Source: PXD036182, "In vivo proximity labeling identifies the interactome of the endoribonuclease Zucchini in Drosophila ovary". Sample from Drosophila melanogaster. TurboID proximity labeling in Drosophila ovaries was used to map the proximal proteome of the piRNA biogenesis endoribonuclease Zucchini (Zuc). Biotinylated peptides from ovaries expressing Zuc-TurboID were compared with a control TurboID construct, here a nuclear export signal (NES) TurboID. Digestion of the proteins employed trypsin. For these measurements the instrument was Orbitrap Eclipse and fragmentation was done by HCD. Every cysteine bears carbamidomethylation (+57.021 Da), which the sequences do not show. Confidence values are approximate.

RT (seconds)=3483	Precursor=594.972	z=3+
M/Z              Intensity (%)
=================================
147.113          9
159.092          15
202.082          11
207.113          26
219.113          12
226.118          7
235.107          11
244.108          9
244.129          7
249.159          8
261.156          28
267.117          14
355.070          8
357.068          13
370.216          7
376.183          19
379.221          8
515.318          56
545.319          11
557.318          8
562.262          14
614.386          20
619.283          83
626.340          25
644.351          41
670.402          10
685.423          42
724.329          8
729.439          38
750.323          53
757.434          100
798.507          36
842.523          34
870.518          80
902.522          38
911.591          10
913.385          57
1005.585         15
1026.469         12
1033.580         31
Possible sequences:
1. RPFGVSLLYMGWDNK [very strong, 99%]
Modifications: none
Elemental formula: C83H123N21O21S
Matched intensity: 67%
Bonds covered: 10 of 14
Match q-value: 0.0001
Taxon: Drosophila melanogaster
Precursor neutral mass: 1781.894 Da
Order not fixed by the main ion series: R1-V5
Peaks accounted for: 147.11 y1, 159.09 Imm-W, 244.11 GW internal, 244.13 y2-17, 261.16 y2, 370.22 b7-18^2, 376.18 y3, 379.22 b7^2, 557.32 b5, 562.26 y4, 619.28 y5, 626.34 b6-18, 644.35 b6, 729.44 a7, 750.32 y6, 757.43 b7, 842.52 a8, 870.52 b8, 913.39 y7, 1005.59 a9, 1026.47 y8, 1033.58 b9